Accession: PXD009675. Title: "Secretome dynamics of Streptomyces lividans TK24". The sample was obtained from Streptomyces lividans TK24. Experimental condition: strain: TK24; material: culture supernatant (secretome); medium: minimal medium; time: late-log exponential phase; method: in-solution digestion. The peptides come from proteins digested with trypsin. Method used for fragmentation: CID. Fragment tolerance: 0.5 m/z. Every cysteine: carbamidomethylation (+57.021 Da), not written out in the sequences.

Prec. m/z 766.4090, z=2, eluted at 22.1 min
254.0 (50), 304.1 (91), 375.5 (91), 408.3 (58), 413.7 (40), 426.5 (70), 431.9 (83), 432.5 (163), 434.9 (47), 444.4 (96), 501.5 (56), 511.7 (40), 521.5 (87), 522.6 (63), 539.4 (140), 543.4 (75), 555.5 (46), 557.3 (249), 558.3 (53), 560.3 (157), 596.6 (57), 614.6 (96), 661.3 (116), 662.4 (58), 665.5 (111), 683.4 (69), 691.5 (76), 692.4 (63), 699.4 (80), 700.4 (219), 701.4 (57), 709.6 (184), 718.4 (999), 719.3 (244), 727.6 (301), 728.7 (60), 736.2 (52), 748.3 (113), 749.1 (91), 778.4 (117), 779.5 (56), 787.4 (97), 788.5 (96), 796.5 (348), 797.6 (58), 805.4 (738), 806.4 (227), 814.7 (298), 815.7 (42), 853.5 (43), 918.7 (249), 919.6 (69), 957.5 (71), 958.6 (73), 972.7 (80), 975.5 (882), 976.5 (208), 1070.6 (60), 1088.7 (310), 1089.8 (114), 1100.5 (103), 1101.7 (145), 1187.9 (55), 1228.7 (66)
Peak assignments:
* 304.1 = y2
* 560.3 = y5
* 661.3 = y6
* 718.4 = y7
* 805.4 = y8
* 918.7 = y9
* 975.5 = y10
* 1088.7 = y11
* 444.4 = b5
* 557.3 = b6
* 614.6 = b7
* 727.6 = b8
* 814.7 = b9
* 972.7 = b11
* 1100.5 = b12
* 1228.7 = b14
* 543.4 = y5-NH3
* 700.4 = y7-H2O
* 787.4 = y8-H2O
* 957.5 = y10-H2O
* 958.6 = y10-NH3
* 1070.6 = y11-H2O
* 539.4 = b6-H2O
* 596.6 = b7-H2O
* 709.6 = b8-H2O
* 796.5 = b9-H2O
* 853.5 = b10-H2O
* 699.4 = a8
* 558.3 = b6+i
* 662.4 = y6+i
* 719.3 = y7+i
* 728.7 = b8+i
* 797.6 = b9-H2O+i
* 806.4 = y8+i
* 815.7 = b9+i
* 919.6 = y9+i
* 976.5 = y10+i
* 1089.8 = y11+i
Ranked matches:
1. ATTAVIGLSGTQGAER - 99%
Calculated monoisotopic mass: 1530.8002 Da | Intensity explained: 79% | Bonds covered: 9 of 15 | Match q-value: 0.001 | From protein: Secreted esterase (SLIV_05470, A0ABM5QWC5) | Residues: 94-109 | Organism: Streptomyces lividans